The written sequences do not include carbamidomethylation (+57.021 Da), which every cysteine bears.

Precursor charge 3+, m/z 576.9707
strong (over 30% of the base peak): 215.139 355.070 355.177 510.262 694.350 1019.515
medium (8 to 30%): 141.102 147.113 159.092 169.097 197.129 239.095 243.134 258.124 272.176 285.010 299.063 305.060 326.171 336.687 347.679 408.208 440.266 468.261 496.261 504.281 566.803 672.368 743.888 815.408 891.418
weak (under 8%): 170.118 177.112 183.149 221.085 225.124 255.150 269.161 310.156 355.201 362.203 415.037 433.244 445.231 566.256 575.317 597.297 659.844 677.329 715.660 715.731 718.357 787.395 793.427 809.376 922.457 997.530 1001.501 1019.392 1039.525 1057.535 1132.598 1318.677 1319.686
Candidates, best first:
1) EIPAWIPLDPAAANTK with a sodium ion in place of a proton (+21.982 Da); the site is not settled, 90%
From protein: Zinc-alpha-2-glycoprotein (Azgp1, Q64726)
Location: 145-160
Species: Mus musculus
Neutral mass: 1727.890 Da
What each peak is: a2+ = 215.14, y10+ = 1019.52, internal PAW = 355.18, y10++ = 510.26, Imm-W = 159.09, internal PA = 169.10, y7+ = 672.37, internal PA-CO = 141.10, internal IPAW = 468.26, y14++ = 743.89, b2+ = 243.13, y14+++ = 496.26, y7++ = 336.69, internal AW = 258.12, y11++ = 566.80, y1+ = 147.11, y5+ = 504.28, b9-H2O+ = 1039.53, y11+ = 1132.60, y6+ = 575.32, y8+ = 809.38, y12++ = 659.84, y10-H2O+ = 1001.50, y9+ = 922.46, b2-H2O+ = 225.12, y12+ isotope = 1319.69, y12+ = 1318.68, b9+ = 1057.54, y4+ = 433.24, y3+ = 362.20

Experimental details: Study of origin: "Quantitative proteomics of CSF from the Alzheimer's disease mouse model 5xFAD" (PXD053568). The sample material stems from Mus musculus. The sample: material: cerebrospinal fluid. Proteolysis: trypsin. Note that the data were acquired on Q Exactive HF with HCD fragmentation.